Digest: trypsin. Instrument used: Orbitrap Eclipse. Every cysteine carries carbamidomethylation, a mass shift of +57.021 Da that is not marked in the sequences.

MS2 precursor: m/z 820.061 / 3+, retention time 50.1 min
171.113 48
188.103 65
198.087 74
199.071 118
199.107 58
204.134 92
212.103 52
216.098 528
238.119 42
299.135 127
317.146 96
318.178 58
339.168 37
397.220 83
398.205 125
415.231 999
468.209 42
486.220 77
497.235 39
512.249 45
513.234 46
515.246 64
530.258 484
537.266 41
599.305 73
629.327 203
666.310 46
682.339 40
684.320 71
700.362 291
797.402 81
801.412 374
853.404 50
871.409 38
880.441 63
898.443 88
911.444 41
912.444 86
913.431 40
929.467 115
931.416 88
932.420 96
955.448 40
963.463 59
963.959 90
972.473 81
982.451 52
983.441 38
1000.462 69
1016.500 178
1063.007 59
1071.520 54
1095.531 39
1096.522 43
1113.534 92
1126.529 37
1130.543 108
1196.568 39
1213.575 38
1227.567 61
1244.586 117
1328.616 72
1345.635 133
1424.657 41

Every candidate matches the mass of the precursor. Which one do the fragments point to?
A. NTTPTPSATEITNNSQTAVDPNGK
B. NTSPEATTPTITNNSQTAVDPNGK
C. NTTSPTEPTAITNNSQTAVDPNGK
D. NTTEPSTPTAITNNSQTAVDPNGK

Final answer: A, NTTPTPSATEITNNSQTAVDPNGK. How many b and y ions match? 20 for A, 16 for B, 18 for C and 18 for D.

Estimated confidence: 99%
Fragment matches: [(171.113, "int AV"), (188.103, "a2"), (198.087, "b2-H2O"), (199.071, "b2-NH3"), (199.107, "int TP"), (204.134, "y2"), (212.103, "int PN"), (216.098, "b2"), (299.135, "b3-H2O"), (317.146, "b3"), (318.178, "y3"), (397.220, "y4-H2O"), (398.205, "y4-NH3"), (415.231, "y4"), (486.220, "int PSATE"), (497.235, "b5-H2O"), (512.249, "y5-H2O"), (513.234, "y5-NH3"), (515.246, "b5"), (530.258, "y5"), (599.305, "int PSATEI"), (629.327, "y6"), (700.362, "y7"), (801.412, "y8"), (853.404, "b9-H2O"), (871.409, "b9"), (912.444, "y9-NH3"), (929.467, "y9"), (963.463, "y19-H2O^2+"), (963.959, "y19-NH3^2+"), (972.473, "y19^2+"), (982.451, "b10-H2O"), (983.441, "b10-NH3"), (1000.462, "b10"), (1016.500, "y10"), (1063.007, "y21-NH3^2+"), (1071.520, "y21^2+"), (1095.531, "b11-H2O"), (1096.522, "b11-NH3"), (1113.534, "b11"), (1130.543, "y11"), (1227.567, "y12-NH3"), (1244.586, "y12"), (1345.635, "y13"), (1424.657, "b14-H2O")]